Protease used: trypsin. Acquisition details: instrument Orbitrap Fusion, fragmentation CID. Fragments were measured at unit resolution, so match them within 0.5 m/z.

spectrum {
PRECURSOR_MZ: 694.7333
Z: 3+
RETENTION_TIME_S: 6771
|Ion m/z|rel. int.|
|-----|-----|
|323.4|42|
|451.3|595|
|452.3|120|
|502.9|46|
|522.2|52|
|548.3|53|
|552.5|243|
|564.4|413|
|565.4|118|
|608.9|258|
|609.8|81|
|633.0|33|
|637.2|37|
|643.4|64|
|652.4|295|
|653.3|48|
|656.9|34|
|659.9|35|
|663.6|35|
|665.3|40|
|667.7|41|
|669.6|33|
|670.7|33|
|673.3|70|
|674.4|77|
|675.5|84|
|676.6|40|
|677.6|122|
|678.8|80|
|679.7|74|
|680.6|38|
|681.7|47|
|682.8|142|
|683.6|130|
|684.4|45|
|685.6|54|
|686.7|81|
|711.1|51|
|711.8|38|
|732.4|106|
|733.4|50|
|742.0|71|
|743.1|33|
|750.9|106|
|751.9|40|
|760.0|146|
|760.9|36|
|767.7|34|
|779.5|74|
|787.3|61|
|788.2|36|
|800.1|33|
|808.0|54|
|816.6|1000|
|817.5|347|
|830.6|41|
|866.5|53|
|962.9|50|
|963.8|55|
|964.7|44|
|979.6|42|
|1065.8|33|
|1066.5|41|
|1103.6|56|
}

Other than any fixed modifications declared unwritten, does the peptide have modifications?
Yes; a TMTpro tag on the N-terminus, carbamidomethylation on C2 and a TMTpro tag on K15.

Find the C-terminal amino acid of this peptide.
Lysine, i.e. K.

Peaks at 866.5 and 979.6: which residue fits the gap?
Here the gap is 113.1, a match for leucine or isoleucine (L/I) with its residue mass of 113.1.

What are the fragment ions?
y1: 451.3
y2: 564.4
y4: 779.5
y5: 866.5
y6: 979.6
b2: 522.2
b9: 1103.6
b9^2: 552.5
b10^2: 608.9
b11^2: 652.4
b13^2: 760.0
b14^2: 816.6
y3-17: 675.5
b13-18^2: 750.9
b4 or y12^2: 732.4
y1 M+1: 452.3
y2 M+1: 565.4
y3-17 M+1: 676.6

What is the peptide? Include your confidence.
(+304.21)-GC(+57.02)PIGTGGVLSSQIK(+304.21)
Confidence: 99%